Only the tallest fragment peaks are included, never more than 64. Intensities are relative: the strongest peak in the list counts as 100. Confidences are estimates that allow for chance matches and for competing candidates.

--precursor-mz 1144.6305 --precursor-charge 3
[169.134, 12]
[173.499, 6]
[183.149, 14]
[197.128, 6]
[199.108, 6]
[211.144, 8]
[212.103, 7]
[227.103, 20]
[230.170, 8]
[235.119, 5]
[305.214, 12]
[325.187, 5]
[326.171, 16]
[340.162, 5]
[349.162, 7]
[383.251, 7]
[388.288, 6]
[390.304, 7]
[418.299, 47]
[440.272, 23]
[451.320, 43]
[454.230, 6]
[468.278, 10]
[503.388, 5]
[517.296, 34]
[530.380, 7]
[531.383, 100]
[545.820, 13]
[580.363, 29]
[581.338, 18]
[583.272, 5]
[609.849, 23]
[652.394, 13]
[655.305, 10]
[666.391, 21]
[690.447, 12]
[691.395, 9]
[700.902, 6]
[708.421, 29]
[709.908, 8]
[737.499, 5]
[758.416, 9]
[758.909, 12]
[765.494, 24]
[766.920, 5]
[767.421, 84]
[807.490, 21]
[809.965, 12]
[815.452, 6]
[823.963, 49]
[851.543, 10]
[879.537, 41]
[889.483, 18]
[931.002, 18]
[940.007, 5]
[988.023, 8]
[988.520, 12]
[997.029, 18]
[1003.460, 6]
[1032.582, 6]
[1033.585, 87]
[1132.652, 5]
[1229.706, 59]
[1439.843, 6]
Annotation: 451.32 -> y(1)+ +K[TMTpro], 580.36 -> y(2)+ +E, 708.42 -> y(3)+ +Q, 807.49 -> y(4)+ +V, 1033.59 -> y(6)+ +PE, 517.30 -> y(6)++, 1132.65 -> y(7)+ +V, 1229.71 -> y(8)+ +P, 1439.84 -> y(10)+ +PI, 418.30 -> b(1)+ +[TMTpro]-L, 531.38 -> b(2)+ +I, 765.49 -> b(4)+ +PH, 383.25 -> b(4)++, 879.54 -> b(5)+ +N, 440.27 -> b(5)++, 545.82 -> b(7)++ +PN, 581.34 -> b(8)++ +A, 609.85 -> b(9)++ +G, 666.39 -> b(10)++ +L, 709.91 -> b(11)++ +S, 767.42 -> b(12)++ +D, 823.96 -> b(13)++ +L, 889.48 -> b(14)++ +M, 940.01 -> b(15)++ +T, 997.03 -> b(16)++ +N, 691.40 -> y(3)-NH3+, 700.90 -> b(11)-H2O++, 758.42 -> b(12)-H2O++, 758.91 -> b(12)-NH3++, 815.45 -> b(13)-NH3++, 931.00 -> b(15)-H2O++, 988.02 -> b(16)-H2O++, 988.52 -> b(16)-NH3++, 390.30 -> a(1)+, 503.39 -> a(2)+, 737.50 -> a(4)+, 851.54 -> a(5)+, 169.13 -> int(PV-CO), 183.15 -> int(IP-CO), 197.13 -> int(PV), 199.11 -> int(PE-CO), 211.14 -> int(IP), 212.10 -> int(NP), 227.10 -> int(PE), 235.12 -> int(PH), 325.19 -> int(NPI), 326.17 -> int(VPE), 340.16 -> int(PNAG), 349.16 -> int(PHN), 454.23 -> int(PEVQ), 583.27 -> int(PEVQE), 305.21 -> cleaved tag
Best hit: [TMTpro]-LIPHNPNAGLSDLMTNPIPVPEVQEK[TMTpro]
Posterior probability: 0.99
Chemical formula: C141[13C]14H253N35[15N]4O45S; Cleavages seen: 21 of 25; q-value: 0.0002

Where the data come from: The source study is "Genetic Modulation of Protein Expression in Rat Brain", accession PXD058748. The sample was sourced from Rattus norvegicus. Cleaved with trypsin. Note that the data were acquired on Orbitrap Fusion with HCD fragmentation.